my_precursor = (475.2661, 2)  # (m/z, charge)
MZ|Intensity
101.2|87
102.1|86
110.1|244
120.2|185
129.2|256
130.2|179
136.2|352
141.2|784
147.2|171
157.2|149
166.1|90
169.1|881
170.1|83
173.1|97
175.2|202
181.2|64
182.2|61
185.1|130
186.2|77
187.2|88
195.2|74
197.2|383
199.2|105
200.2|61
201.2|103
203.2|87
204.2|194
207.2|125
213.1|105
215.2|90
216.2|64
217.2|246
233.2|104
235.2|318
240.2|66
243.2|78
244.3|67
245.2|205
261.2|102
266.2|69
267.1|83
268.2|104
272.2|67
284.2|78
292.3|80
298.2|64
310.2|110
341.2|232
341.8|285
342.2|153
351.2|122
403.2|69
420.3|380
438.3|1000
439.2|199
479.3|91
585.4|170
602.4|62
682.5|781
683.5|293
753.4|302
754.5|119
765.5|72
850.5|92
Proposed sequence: VPAPFPHGK
Match probability: 0.99
Formula: C46H68N12O10
Calculated mass: 948.5181 Da
Bond coverage: 8 of 8
Source protein: Larval-specific very high density lipoprotein precursor (726182, A0A7M6UWP8)
Taxon: Apis mellifera
Precursor neutral mass: 948.518 Da
Specificity: one end was not made by the enzyme
Ions assigned: 438.3 -> y4, 169.1 -> a2, 682.5 -> y6, 197.2 -> b2, 753.4 -> y7, 683.5 -> y6 M+1, 341.8 -> y6 2+, 129.2 -> y1-H2O, 110.1 -> immonium H, 341.2 -> y3, 439.2 -> y4 M+1, 204.2 -> y2, 120.2 -> immonium F, 147.2 -> y1, 585.4 -> y5, 754.5 -> y7 M+1, 268.2 -> b3, 850.5 -> y8, 240.2 -> a3

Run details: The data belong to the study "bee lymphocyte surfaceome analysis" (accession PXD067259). The sample derives from Apis mellifera. The sample: material: hemocytes; extract: cell-surface tryptic shaving peptides. The protein sample was treated with trypsin for digestion. The fragmentation method was HCD, and the measurements were made on Orbitrap Exploris 240. The fragment scans are low resolution (about ±0.5 m/z).